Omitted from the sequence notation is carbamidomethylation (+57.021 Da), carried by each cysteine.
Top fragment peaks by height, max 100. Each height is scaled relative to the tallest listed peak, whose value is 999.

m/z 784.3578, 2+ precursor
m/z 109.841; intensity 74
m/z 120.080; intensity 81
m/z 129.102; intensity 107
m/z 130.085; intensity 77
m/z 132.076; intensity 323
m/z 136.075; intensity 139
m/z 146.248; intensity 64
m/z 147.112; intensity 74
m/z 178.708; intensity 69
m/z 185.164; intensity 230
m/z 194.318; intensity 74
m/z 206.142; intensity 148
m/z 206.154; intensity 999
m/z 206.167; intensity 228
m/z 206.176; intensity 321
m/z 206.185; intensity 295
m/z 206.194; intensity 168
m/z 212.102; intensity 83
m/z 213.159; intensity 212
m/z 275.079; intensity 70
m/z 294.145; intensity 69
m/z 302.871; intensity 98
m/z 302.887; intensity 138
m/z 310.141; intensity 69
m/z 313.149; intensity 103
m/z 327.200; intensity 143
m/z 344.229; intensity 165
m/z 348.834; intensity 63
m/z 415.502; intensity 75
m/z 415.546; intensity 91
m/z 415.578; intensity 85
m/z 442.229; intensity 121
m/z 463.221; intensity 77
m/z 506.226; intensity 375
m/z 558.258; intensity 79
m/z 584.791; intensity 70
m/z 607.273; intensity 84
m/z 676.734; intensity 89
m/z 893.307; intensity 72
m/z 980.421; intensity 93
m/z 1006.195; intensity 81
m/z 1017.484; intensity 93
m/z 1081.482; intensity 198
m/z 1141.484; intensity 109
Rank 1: LVNCPETFTPDM(+15.99)K
Confidence: 99%
Monoisotopic mass: 1566.7058 Da | Precursor error: -3.0 ppm | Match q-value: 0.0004 | Protein match: Pyruvate dehydrogenase phosphatase regulatory subunit, mitochondrial (Pdpr, Q7TSQ8) | Position in protein: 353-365 | Organism: Mus musculus
Fragment ions:
| m/z | ion |
|---|---|
| 120.080 | Imm-F |
| 129.102 | y1-18 |
| 130.085 | y1-17 |
| 147.112 | y1 |
| 185.164 | a2 |
| 213.159 | b2 |
| 294.145 | y2 |
| 327.200 | b3 |
| 442.229 | y4-64 |
| 506.226 | y4 |
| 607.273 | y5 |
| 1017.484 | y9-64 |
| 1081.482 | y9 |

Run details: Sample source (organism): Mus musculus. Experimental condition: treatment: anti-DBT antibody pull-down. Digest: trypsin. Fragment spectra were generated by HCD and measured on Q Exactive.